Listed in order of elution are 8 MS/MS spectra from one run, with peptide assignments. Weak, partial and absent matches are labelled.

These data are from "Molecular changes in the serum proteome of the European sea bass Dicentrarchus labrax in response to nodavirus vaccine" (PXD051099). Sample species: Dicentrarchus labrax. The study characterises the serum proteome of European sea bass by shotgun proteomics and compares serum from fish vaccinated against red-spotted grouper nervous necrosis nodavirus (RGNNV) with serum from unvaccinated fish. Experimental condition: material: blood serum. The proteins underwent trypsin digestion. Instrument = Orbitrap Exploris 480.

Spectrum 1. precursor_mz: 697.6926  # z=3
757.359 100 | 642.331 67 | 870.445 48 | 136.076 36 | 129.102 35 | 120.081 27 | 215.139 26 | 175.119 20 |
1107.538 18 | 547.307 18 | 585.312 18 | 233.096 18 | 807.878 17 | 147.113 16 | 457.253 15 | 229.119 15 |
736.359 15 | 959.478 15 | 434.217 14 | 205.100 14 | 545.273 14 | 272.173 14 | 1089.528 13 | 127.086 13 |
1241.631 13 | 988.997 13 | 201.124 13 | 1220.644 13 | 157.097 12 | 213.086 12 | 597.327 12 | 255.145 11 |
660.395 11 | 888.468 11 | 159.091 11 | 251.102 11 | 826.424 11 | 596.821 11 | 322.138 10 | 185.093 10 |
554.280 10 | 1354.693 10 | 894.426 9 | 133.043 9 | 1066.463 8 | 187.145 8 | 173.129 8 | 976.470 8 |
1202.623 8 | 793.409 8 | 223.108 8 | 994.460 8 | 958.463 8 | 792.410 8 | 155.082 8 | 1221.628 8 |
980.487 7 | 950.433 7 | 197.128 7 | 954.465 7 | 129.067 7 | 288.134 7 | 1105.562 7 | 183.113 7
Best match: LN(deam)GAEIHIGNSLLDGGAANPR at M+1
Probability: 90%
Lower-ranked matches: -
Ions assigned:
m/z 175.119: y(1)
m/z 272.173: y(2)
m/z 457.253: y(4)
m/z 585.312: y(6)
m/z 642.331: y(7)
m/z 757.359: y(8)
m/z 870.445: y(9)
m/z 1241.631: y(13)
m/z 1354.693: y(14)
m/z 988.997: y(20)++
m/z 229.119: b(2)
m/z 736.359: b(7)
m/z 1107.538: b(11)
m/z 554.280: b(11)++
m/z 1220.644: b(12)
m/z 958.463: b(20)++
m/z 255.145: y(2)-NH3
m/z 980.487: y(20)-NH3++
m/z 888.468: b(9)-H2O
m/z 1089.528: b(11)-H2O
m/z 545.273: b(11)-H2O++
m/z 1202.623: b(12)-H2O
m/z 201.124: a(2)
m/z 129.067: GA internal

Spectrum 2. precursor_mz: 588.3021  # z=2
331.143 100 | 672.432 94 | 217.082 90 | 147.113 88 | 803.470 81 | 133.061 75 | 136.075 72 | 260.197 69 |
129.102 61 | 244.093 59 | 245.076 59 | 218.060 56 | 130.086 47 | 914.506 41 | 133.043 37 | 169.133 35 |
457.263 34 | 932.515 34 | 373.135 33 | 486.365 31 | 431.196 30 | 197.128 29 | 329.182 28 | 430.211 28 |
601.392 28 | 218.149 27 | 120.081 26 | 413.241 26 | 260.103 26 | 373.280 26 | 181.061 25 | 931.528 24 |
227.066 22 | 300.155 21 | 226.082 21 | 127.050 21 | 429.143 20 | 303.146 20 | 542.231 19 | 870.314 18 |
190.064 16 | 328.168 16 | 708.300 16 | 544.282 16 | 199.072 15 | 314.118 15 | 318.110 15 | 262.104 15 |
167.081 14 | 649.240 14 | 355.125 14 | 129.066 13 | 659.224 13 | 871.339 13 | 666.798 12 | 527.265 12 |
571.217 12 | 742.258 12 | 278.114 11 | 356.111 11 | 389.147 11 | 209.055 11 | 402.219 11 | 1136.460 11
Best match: DQQ(deam)MADLILK
Probability: 85%
Lower-ranked matches: DQ(deam)QMADLILK (10%)
Error: -0.6 ppm
Ions assigned (top candidate):
m/z 147.113: y(1)
m/z 260.197: y(2)
m/z 373.280: y(3)
m/z 486.365: y(4)
m/z 601.392: y(5)
m/z 672.432: y(6)
m/z 803.470: y(7)
m/z 932.515: y(8)
m/z 244.093: b(2)
m/z 373.135: b(3)
m/z 129.102: y(1)-H2O
m/z 130.086: y(1)-NH3
m/z 914.506: y(8)-H2O
m/z 226.082: b(2)-H2O
m/z 227.066: b(2)-NH3
m/z 355.125: b(3)-H2O
m/z 356.111: b(3)-NH3
m/z 300.155: ADL internal
m/z 318.110: MAD internal
m/z 389.147: QQ(deam)M internal
m/z 413.241: ADLI internal
m/z 431.196: MADL internal

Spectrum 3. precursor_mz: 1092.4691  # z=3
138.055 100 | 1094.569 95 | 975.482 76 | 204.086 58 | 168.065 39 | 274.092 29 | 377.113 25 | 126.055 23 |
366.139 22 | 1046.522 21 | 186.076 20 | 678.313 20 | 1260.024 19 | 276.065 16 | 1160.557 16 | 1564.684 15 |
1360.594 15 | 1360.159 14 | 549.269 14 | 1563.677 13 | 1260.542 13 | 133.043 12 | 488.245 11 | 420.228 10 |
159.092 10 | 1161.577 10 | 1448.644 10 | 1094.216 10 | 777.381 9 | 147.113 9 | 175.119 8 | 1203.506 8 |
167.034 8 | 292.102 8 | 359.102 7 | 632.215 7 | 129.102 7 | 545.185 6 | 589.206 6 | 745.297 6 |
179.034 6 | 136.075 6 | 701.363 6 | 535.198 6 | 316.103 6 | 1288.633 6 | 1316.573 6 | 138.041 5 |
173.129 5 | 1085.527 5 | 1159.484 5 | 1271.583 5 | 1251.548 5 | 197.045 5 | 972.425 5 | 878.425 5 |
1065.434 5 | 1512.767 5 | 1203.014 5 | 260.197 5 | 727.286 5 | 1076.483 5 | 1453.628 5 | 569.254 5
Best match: C(cam)DTWSINSM(ox)GADGTTVDC(cam)RNAPAVEEC(cam)LK at M+2
Probability: 85%
Lower-ranked matches: something else (15%)
Ions assigned:
m/z 147.113: y(1)
m/z 260.197: y(2)
m/z 420.228: y(3)
m/z 549.269: y(4)
m/z 678.313: y(5)
m/z 777.381: y(6)
m/z 276.065: b(2)
m/z 377.113: b(3)
m/z 129.102: y(1)-H2O
m/z 359.102: b(3)-H2O
m/z 545.185: b(4)-H2O
m/z 632.215: b(5)-H2O
m/z 745.297: b(6)-H2O
m/z 133.043: a(1)
m/z 159.092: immonium W

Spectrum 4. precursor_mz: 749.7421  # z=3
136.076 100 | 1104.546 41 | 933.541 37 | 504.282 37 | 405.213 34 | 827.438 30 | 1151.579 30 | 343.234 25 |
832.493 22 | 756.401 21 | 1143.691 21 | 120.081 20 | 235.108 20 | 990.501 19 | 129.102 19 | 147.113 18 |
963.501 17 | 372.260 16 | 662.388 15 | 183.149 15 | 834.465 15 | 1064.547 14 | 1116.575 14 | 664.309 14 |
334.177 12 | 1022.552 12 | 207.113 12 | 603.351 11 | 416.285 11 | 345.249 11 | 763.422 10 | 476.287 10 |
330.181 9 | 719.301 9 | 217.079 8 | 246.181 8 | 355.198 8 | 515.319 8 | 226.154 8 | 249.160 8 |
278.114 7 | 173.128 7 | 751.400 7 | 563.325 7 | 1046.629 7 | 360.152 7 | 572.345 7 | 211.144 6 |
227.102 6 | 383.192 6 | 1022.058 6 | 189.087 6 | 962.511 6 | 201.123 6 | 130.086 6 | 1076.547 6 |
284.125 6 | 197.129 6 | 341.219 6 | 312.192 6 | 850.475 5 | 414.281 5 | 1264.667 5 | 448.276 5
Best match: VRTNIGN(deam)AYNPLTGIFTAPVK
Probability: 60%
Lower-ranked matches: VRTN(deam)IGNAYNPLTGIFTAPVK (35%)
Ions assigned (top candidate):
m/z 147.113: y(1)
m/z 246.181: y(2)
m/z 343.234: y(3)
m/z 515.319: y(5)
m/z 662.388: y(6)
m/z 832.493: y(8)
m/z 933.541: y(9)
m/z 1046.629: y(10)
m/z 572.345: y(11)++
m/z 756.401: b(7)
m/z 827.438: b(8)
m/z 990.501: b(9)
m/z 1104.546: b(10)
m/z 129.102: y(1)-H2O
m/z 130.086: y(1)-NH3
m/z 249.160: y(5)-H2O++
m/z 120.081: b(2)-NH3++
m/z 405.213: b(8)-H2O++
m/z 962.511: a(9)
m/z 1076.547: a(10)
m/z 183.149: PL-CO internal
m/z 197.129: PV internal
m/z 207.113: AY-CO internal
m/z 211.144: PL internal
m/z 235.108: AY internal
m/z 278.114: YN internal
m/z 312.192: PLT internal
m/z 136.076: immonium Y

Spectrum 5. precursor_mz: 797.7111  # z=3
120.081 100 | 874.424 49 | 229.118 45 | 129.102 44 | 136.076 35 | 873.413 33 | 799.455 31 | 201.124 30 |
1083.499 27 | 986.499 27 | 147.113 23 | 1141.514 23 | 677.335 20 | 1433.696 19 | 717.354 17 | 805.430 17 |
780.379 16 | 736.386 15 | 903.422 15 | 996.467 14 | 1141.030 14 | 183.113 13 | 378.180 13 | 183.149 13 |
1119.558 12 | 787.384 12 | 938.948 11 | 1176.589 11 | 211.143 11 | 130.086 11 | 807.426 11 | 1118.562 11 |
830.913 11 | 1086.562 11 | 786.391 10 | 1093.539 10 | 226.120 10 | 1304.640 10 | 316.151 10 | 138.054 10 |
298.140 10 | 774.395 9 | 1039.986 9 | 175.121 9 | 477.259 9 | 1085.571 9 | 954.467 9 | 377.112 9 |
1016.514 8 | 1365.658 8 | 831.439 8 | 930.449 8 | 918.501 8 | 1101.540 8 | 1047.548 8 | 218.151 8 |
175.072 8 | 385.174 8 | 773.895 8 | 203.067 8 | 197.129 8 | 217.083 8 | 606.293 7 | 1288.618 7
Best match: ESVSLNC(cam)DETGLVLSSQNFYK at M+1
Probability: 90%
Lower-ranked matches: -
Ions assigned:
m/z 147.113: y(1)
m/z 873.413: y(7)
m/z 986.499: y(8)
m/z 1085.571: y(9)
m/z 217.083: b(2)
m/z 316.151: b(3)
m/z 129.102: y(1)-H2O
m/z 130.086: y(1)-NH3
m/z 298.140: b(3)-H2O
m/z 385.174: b(4)-H2O
m/z 120.081: immonium F
m/z 136.076: immonium Y
m/z 874.424: y(7) 13C

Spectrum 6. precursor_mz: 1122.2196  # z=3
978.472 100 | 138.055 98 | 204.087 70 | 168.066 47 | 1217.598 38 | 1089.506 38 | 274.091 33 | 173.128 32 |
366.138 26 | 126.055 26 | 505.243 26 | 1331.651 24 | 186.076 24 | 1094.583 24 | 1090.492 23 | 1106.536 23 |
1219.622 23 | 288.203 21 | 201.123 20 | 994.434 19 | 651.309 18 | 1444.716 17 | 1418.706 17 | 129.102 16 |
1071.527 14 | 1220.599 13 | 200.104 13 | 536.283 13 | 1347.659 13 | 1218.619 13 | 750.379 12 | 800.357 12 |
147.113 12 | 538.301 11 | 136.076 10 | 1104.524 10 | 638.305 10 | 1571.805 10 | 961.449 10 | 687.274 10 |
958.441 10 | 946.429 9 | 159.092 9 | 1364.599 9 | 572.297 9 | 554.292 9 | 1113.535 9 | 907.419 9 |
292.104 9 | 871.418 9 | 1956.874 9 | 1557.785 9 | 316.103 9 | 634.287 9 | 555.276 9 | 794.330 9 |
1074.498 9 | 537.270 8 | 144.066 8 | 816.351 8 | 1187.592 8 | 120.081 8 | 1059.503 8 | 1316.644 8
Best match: TVASNVEEQIKPMATSMQAQIQPMVDNFQK at M+1
Probability: 90%
Lower-ranked matches: -
Ions assigned:
m/z 147.113: y(1)
m/z 536.283: y(4)
m/z 651.309: y(5)
m/z 750.379: y(6)
m/z 978.472: y(8)
m/z 1106.536: y(9)
m/z 1219.622: y(10)
m/z 1347.659: y(11)
m/z 1418.706: y(12)
m/z 201.123: b(2)
m/z 572.297: b(6)
m/z 958.441: b(9)
m/z 1071.527: b(10)
m/z 129.102: y(1)-H2O
m/z 634.287: y(5)-NH3
m/z 961.449: y(8)-NH3
m/z 1089.506: y(9)-NH3
m/z 1074.498: y(19)-NH3++
m/z 554.292: b(6)-H2O
m/z 555.276: b(6)-NH3
m/z 173.128: a(2)
m/z 120.081: immonium F

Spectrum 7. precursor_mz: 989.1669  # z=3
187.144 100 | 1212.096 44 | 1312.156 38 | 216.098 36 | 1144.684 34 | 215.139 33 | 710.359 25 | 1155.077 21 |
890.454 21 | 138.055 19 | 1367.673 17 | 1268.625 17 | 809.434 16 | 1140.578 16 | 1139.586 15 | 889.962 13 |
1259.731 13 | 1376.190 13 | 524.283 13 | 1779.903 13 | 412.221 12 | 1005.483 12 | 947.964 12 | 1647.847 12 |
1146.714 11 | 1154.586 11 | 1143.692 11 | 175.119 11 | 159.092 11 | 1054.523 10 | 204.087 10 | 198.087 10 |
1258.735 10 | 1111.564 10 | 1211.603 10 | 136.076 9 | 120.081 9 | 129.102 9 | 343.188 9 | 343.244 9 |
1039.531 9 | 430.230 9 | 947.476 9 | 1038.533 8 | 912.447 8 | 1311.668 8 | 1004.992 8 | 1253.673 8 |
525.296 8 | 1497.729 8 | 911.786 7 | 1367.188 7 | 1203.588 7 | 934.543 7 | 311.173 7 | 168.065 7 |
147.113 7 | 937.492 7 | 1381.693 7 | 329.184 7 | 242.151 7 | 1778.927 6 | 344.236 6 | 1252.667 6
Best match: TLQSIN(deam)SLVDDGPKDEITTQVWTFTR
Probability: 25%
Lower-ranked matches: TLQSINSLVDDGPKDEITTQ(deam)VWTFTR (10%); something else (65%)
Ions assigned (top candidate):
m/z 175.119: y(1)
m/z 524.283: y(4)
m/z 710.359: y(5)
m/z 809.434: y(6)
m/z 937.492: y(7)
m/z 1038.533: y(8)
m/z 1139.586: y(9)
m/z 1252.667: y(10)
m/z 1381.693: y(11)
m/z 1778.927: y(15)
m/z 889.962: y(15)++
m/z 947.476: y(16)++
m/z 1004.992: y(17)++
m/z 1054.523: y(18)++
m/z 1154.586: y(20)++
m/z 1212.096: y(21)++
m/z 1268.625: y(22)++
m/z 1312.156: y(23)++
m/z 1376.190: y(24)++
m/z 215.139: b(2)
m/z 430.230: b(4)
m/z 1203.588: y(21)-NH3++
m/z 1367.188: y(24)-H2O++
m/z 1367.673: y(24)-NH3++
m/z 412.221: b(4)-H2O
m/z 525.296: b(5)-H2O
m/z 187.144: a(2)
m/z 198.087: QS-H2O internal
m/z 216.098: QS internal
m/z 242.151: LQ internal
m/z 311.173: LQS-H2O internal
m/z 329.184: LQS internal
m/z 120.081: immonium F
m/z 159.092: immonium W
m/z 1039.531: y(8) 13C
m/z 1253.673: y(10) 13C

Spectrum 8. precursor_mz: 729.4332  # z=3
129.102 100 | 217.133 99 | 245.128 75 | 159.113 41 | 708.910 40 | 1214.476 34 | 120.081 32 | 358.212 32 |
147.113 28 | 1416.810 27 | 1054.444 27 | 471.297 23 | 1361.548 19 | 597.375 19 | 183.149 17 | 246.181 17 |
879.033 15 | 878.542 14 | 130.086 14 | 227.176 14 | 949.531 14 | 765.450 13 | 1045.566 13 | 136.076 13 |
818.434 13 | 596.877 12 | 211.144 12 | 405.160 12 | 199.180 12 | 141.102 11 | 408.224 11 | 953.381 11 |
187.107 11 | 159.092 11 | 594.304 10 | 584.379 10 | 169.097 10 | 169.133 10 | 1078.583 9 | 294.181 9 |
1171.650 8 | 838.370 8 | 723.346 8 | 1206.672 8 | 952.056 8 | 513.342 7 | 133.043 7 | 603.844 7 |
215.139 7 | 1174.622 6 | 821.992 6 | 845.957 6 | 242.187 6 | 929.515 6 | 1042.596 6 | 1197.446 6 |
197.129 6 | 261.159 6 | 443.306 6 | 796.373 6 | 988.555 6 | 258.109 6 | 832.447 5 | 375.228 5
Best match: SVPFIIIPIKEGQYLIEVK
Probability: 75%
Lower-ranked matches: something else (25%)
Ions assigned:
m/z 147.113: y(1)
m/z 246.181: y(2)
m/z 375.228: y(3)
m/z 949.531: y(8)
m/z 1078.583: y(9)
m/z 1206.672: y(10)
m/z 603.844: y(10)++
m/z 1416.810: y(12)
m/z 708.910: y(12)++
m/z 765.450: y(13)++
m/z 821.992: y(14)++
m/z 878.542: y(15)++
m/z 187.107: b(2)
m/z 129.102: y(1)-H2O
m/z 130.086: y(1)-NH3
m/z 169.097: b(2)-H2O
m/z 159.113: a(2)
m/z 358.212: PFI internal
m/z 471.297: PFII internal
m/z 584.379: PFIII internal
m/z 120.081: immonium F
m/z 136.076: immonium Y